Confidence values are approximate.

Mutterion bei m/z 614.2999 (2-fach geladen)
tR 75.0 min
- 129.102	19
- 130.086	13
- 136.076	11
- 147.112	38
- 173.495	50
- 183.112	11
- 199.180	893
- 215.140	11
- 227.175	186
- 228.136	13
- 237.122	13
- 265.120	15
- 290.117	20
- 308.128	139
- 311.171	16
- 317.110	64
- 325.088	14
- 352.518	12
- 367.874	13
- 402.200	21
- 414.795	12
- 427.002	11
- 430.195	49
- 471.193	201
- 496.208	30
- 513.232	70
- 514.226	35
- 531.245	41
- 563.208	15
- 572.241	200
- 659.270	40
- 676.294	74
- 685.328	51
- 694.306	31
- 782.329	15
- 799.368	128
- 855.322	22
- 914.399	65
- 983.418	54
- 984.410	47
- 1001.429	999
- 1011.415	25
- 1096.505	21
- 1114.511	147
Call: IISDNLTYC[+58.0055]K, confident
PTMs: carboxymethylation on C9 | Elemental formula: C53H86N12O19S | Monoisotopic mass: 1226.5853 Da | Intensity explained: 86% | Bond coverage: 9 of 9 | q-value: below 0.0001 | From protein: Nucleolar protein 58 (NOP58, Q9Y2X3) | Protein positions: 197-206 | Species: Homo sapiens | Neutral mass: 1226.585 Da | Order taken from the database: none
Assignments: y1-18 (129.10) | y1-17 (130.09) | Y immonium (136.08) | y1 (147.11) | a2 (199.18) | internal LT (215.14) | b2 (227.18) | internal NL (228.14) | internal TY-28 (237.12) | internal TY (265.12) | y2-18 (290.12) | y2 (308.13) | internal SDN (317.11) | internal YC[+58.0055] (325.09) | internal ISDN (430.20) | y3 (471.19) | y4 (572.24) | y5 (685.33) | y6 (799.37) | y7 (914.40) | y8-18 (983.42) | y8-17 (984.41) | y8 (1001.43) | y9-18 (1096.51) | y9 (1114.51)

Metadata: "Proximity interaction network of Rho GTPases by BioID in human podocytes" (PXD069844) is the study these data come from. Source species: Homo sapiens. Proteins were proteolysed with trypsin. Spectra from Orbitrap Fusion.